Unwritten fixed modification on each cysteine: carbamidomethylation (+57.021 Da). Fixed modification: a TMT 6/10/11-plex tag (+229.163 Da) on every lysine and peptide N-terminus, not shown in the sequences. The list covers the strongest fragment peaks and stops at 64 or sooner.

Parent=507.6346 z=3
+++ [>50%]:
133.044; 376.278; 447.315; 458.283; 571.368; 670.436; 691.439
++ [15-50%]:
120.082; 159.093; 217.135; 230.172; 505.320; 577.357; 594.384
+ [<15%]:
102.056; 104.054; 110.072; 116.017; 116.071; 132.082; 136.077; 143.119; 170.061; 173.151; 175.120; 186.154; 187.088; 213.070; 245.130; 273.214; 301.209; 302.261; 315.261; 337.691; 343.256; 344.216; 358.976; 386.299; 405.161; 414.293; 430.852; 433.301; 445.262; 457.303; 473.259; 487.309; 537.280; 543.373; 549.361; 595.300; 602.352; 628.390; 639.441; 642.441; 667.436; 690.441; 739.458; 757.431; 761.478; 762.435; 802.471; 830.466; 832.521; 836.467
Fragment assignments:
b2: 458.283
b3: 571.368
y2: 447.315
imm C(cam): 133.044
y4: 691.439
y1: 376.278
b4: 670.436
cleaved tag: 230.172
y3: 594.384
int(PF-CO): 217.135
y3-NH3: 577.357
imm F: 120.082
a3: 543.373
a4: 642.441
b1: 343.256
b5: 830.466
a5: 802.471
int(PF): 245.130
a1: 315.261
int(CPF): 405.161
Likeliest peptide: IDLVCPFAK
Certainty: 0.99
Other candidates: n/a
Elemental formula: C65[13C]8H119N13[15N]2O17S | Mass error: -1.2 ppm | Share of listed intensity explained: 77% | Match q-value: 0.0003 | Precursor neutral mass: 1519.882 Da | Peptide ends: one end was not made by the enzyme | Order taken from the database: none

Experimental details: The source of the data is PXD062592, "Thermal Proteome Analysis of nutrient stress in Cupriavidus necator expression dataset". Derived from Cupriavidus necator H16. Recorded for this sample: strain: H16; material: cells. The peptides result from digestion with trypsin. The mass spectrometer used for acquisition was Q Exactive. Peaks come from MaxQuant's processed lists, in which most multiply charged fragments are given as 1+.